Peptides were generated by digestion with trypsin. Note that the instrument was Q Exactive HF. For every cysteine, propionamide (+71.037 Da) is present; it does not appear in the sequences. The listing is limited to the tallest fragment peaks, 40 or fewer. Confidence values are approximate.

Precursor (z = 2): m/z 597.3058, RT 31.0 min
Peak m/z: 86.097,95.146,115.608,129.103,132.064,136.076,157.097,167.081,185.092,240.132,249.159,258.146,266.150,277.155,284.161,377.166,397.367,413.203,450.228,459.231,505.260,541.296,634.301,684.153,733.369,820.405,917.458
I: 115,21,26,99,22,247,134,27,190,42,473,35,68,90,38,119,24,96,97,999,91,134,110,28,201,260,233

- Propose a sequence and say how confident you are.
  LYPSVEKPSSS
Confidence: 0.99

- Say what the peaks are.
  86.097 is immonium L/I; 136.076 is immonium Y; 157.097 is PS-CO internal; 167.081 is PS-H2O internal; 185.092 is PS internal; 240.132 is EK-H2O internal; 249.159 is a2; 258.146 is EK internal; 266.150 is PSV-H2O internal; 277.155 is b2; 284.161 is PSV internal; 377.166 is y4; 413.203 is PSVE internal; 450.228 is y9-H2O++; 459.231 is y9++; 505.260 is y5; 541.296 is PSVEK internal; 634.301 is y6; 733.369 is y7; 820.405 is y8; 917.458 is y9

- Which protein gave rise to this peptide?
  Mitochondrial fission process protein 1 (MTFP1, A0ABI0P6W8), residues 182 to 192.

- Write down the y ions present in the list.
  y4, y5, y6, y7, y8 and y9.

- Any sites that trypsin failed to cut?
  Zero missed sites.